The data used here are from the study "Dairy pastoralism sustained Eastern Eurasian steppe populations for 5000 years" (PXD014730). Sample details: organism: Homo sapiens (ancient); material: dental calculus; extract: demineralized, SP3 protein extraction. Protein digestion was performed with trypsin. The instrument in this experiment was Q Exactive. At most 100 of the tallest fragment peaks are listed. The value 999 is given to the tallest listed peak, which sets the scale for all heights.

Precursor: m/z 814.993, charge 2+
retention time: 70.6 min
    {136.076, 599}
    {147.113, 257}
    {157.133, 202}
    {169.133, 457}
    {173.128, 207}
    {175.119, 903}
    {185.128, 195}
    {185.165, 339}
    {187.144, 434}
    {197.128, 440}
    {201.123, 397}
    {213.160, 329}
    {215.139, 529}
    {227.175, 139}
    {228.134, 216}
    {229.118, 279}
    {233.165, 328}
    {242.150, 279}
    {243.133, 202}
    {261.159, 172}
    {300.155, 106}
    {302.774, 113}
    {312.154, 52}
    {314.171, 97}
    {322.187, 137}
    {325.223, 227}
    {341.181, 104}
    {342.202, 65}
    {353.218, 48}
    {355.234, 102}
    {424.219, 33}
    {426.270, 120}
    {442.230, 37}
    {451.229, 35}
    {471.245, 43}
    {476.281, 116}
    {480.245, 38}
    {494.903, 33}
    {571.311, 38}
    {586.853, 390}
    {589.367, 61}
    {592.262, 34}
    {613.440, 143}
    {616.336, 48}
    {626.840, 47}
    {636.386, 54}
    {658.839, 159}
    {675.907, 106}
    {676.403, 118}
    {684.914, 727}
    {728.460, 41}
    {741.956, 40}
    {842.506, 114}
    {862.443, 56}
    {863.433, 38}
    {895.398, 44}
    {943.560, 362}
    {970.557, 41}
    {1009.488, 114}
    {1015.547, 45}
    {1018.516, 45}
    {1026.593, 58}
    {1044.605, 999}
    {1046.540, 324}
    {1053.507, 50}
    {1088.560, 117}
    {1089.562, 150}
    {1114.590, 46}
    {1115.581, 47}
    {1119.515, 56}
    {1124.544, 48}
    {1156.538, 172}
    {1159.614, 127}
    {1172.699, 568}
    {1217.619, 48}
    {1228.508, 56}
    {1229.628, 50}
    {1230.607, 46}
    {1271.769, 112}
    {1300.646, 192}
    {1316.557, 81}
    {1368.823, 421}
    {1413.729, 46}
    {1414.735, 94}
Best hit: FLPVKTTNDLLLVR (99%)
Elemental formula: C76H129N19O20 | Monoisotopic mass: 1627.9661 Da | Intensity explained: 40% | Bonds covered: 9 of 13 | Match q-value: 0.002 | Measured neutral mass: 1627.971 Da | Residues whose order the peaks leave open: F1-L2, L10-V13
Identified fragments: y1 175.12, y5 613.44, y6 728.46, y7 842.51, y8 943.56, y9 1044.61, y10 1172.70, y10²⁺ 586.85, y11 1271.77, y11²⁺ 636.39, y12 1368.82, y12²⁺ 684.91, b2 261.16, y9-H2O 1026.59, y12-H2O²⁺ 675.91, y12-NH3²⁺ 676.40, a2 233.17, internal-PVK 325.22, internal-DLL 342.20, internal-PVKT 426.27